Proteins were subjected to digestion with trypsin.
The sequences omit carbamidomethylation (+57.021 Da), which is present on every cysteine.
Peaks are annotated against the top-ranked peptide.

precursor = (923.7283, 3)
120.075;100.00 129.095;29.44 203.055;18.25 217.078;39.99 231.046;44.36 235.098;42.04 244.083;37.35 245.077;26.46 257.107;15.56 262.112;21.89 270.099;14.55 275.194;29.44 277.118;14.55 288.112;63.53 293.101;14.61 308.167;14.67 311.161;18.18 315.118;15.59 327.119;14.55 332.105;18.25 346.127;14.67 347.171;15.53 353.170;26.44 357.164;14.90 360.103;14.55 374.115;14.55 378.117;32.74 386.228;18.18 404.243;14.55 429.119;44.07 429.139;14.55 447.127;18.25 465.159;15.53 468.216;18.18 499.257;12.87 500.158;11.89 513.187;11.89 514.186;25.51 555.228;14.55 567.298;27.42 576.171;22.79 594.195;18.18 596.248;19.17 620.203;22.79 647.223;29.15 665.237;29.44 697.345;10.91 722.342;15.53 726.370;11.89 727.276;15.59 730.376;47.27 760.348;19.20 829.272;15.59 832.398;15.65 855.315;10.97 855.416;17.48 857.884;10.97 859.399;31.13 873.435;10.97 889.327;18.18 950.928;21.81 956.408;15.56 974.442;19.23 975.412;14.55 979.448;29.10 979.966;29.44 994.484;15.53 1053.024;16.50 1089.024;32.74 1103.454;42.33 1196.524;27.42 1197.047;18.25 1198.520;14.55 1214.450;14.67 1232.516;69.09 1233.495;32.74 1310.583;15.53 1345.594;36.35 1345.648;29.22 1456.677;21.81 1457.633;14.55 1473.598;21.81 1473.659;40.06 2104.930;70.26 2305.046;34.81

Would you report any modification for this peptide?
No.

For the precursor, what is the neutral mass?
2768.163 Da; that is (m/z − 1.00728) times 3.

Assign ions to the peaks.
2104.930 (y(17)) | 1232.516 (y(9)) | 730.376 (y(5)) | 1473.659 (y(11)) | 1345.594 (y(10)) | 2305.046 (y(19)) | 859.399 (y(6)) | 665.237 (b(6)) | 647.223 (b(6)-18) | 979.448 (y(16)^2) | 567.298 (y(4)) | 1196.524 (y(20)^2) | 950.928 (y(15)^2) | 974.442 (y(7)) | 386.228 (y(3)-18) | 594.195 (b(5)) | 956.408 (y(7)-18) | 465.159 (b(4)) | 374.115 (internal EED) | 404.243 (y(3))

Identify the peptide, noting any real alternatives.
DDFSEAFGGELQQLEEDEYYEKK
Conf.: very strong, 99%
Not ruled out: none

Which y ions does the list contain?
y3, y4, y5, y6, y7, y9, y10, y11, y15, y16, y17, y19 and y20.

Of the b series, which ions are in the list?
b4, b5 and b6.